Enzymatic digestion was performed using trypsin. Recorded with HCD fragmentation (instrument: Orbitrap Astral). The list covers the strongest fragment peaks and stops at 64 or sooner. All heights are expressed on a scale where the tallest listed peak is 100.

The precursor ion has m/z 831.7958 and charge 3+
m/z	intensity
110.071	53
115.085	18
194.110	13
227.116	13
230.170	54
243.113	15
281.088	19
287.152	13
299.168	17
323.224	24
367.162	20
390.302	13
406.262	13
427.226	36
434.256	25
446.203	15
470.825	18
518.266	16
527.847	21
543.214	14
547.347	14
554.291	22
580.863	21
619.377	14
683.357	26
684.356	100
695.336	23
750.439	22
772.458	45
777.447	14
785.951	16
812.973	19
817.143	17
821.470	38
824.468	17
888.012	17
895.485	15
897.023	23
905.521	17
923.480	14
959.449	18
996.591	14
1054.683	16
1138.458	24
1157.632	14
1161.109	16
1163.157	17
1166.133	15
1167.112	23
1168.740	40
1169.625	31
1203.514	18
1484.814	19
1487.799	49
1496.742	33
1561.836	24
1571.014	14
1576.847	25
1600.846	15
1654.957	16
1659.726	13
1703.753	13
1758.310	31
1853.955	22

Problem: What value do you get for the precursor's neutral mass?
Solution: By the relation M = (m/z − 1.00728) × 3, M is 2492.366 Da.

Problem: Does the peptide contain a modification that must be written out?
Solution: Yes. On the peptide: a TMTpro tag on the N-terminus, a TMTpro tag on K15 and a TMTpro tag on K16.

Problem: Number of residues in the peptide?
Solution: Residue count: 16.

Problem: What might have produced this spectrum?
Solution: (+304.21)-EYSPAATTAENGGGK(+304.21)K(+304.21) 0.99

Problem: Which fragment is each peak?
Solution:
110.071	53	?
115.085	18	?
194.110	13	?
227.116	13	?
230.170	54	?
243.113	15	?
281.088	19	?
287.152	13	?
299.168	17	?
323.224	24	?
367.162	20	?
390.302	13	?
406.262	13	a1
427.226	36	?
434.256	25	b1
446.203	15	?
470.825	18	y3 2+
518.266	16	?
527.847	21	y5 2+
543.214	14	?
547.347	14	?
554.291	22	?
580.863	21	?
619.377	14	?
683.357	26	?
684.356	100	b3
695.336	23	?
750.439	22	?
772.458	45	?
777.447	14	y10-NH3 2+
785.951	16	y10 2+
812.973	19	y11-NH3 2+
817.143	17	?
821.470	38	y11 2+
824.468	17	?
888.012	17	?
895.485	15	a6
897.023	23	y13-NH3 2+
905.521	17	y13 2+
923.480	14	b6
959.449	18	?
996.591	14	?
1054.683	16	y5
1138.458	24	?
1157.632	14	?
1161.109	16	?
1163.157	17	?
1166.133	15	?
1167.112	23	?
1168.740	40	y6
1169.625	31	?
1203.514	18	?
1484.814	19	?
1487.799	49	?
1496.742	33	b12
1561.836	24	?
1571.014	14	?
1576.847	25	?
1600.846	15	?
1654.957	16	?
1659.726	13	?
1703.753	13	?
1758.310	31	?
1853.955	22	?